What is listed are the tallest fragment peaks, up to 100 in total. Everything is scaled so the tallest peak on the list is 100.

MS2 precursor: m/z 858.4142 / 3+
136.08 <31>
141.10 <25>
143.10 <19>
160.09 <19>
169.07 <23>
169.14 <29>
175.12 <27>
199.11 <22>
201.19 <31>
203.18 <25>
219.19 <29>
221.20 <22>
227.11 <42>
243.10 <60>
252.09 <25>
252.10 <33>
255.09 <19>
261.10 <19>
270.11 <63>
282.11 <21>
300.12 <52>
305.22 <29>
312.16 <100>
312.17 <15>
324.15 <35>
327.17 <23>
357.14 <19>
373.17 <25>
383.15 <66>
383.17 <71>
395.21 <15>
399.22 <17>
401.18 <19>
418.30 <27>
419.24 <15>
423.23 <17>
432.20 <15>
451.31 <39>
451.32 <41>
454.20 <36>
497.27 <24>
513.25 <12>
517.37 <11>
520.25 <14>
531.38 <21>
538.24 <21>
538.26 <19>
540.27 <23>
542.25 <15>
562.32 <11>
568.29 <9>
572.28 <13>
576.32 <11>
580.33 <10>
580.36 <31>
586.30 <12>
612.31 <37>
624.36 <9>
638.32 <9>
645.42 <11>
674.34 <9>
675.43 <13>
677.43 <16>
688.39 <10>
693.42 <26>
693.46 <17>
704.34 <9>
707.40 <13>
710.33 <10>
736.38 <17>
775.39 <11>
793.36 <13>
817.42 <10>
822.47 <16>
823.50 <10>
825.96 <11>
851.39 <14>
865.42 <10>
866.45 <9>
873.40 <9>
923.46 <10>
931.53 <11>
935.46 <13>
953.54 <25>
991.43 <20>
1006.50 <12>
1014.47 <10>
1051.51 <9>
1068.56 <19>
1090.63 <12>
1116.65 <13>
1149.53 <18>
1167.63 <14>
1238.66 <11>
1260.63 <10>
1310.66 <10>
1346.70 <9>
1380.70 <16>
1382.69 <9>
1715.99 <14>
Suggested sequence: (+42.01)-AEGTAPEPVDPSAAAVDMELEK(+304.21) (confidence 0.90)
Modified residues: acetylation on the N-terminus and an iTRAQ 8-plex tag on K22 | Molecular formula: C103[13C]7H177N26[15N]O41S | Calculated mass: 2572.2521 Da | Error: -12.2 ppm | Intensity explained: 30% | Bonds covered: 11 of 21 | Neutral mass: 2572.221 Da
Marked peaks:
451.32,y1 +K(+304.21)
580.36,y2 +E
693.46,y3 +L
822.47,y4 +E
953.54,y5 +M
1068.56,y6 +D
1167.63,y7 +V
1238.66,y8 +A
243.10,b2 +(+42.01)-AE
300.12,b3 +G
401.18,b4 +T
675.43,y3-H2O
1051.51,y6-NH3
282.11,b3-H2O
383.15,b4-H2O
454.20,b5-H2O
991.43,b10-H2O
312.16,PVD internal
327.17,GTAP internal
305.22,tag ion

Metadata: Source organism: Arachis hypogaea. Conditions of this sample: run type: fraction series; material: shell; extract: high-pH reversed-phase peptide fraction; itraq channels: mixed treatment conditions. Digested with trypsin. Acquisition was done on TripleTOF 5600.